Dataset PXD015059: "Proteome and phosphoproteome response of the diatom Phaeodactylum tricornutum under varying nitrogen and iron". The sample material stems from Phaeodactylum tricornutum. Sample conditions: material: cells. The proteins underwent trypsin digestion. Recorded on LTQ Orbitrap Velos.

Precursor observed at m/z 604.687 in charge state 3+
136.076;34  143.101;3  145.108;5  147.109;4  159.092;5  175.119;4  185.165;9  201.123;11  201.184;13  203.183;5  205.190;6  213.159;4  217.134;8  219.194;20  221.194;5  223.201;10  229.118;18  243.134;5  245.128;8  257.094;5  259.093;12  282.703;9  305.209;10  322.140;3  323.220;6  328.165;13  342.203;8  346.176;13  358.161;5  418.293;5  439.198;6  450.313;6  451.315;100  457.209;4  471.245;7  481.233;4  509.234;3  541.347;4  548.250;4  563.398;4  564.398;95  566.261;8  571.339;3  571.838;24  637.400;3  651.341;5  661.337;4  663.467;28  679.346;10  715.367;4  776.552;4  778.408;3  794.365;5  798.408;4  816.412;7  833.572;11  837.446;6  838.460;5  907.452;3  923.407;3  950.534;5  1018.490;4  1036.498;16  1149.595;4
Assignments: 136.076: Imm-Y, 185.165: int. LV-CO, 201.123: a2+, 213.159: int. LV, 217.134: int. PF-CO, 229.118: b2+, 243.134: int. IE, 245.128: int. PF, 282.703: y2++, 322.140: int. TYG, 328.165: int. PFT-H2O, 342.203: b3+, 346.176: int. PFT, 358.161: int. DIE, 451.315: y1+, 471.245: b4+, 564.398: y2+, 566.261: int. PFTYG, 663.467: y3+, 679.346: int. PFTYGL, 715.367: b6+, 776.552: y4+, 798.408: b7-H2O+, 816.412: b7+, 833.572: y5+, 1018.490: b9-H2O+, 1036.498: b9+, 1149.595: b10+
Rank 1: LDIEPFTYGLVLK[+304.2054]
ID confidence: 99%
Modified residues: an iTRAQ 8-plex tag on K13; Molecular formula: C80[13C]7H138N17[15N]O23; Calculated mass: 1811.0387 Da; Matched intensity: 67%; Bonds covered: 10 of 12; Species: Phaeodactylum tricornutum; Precursor neutral mass: 1811.039 Da; Order not shown by the fragments: L1-D2, P5-F6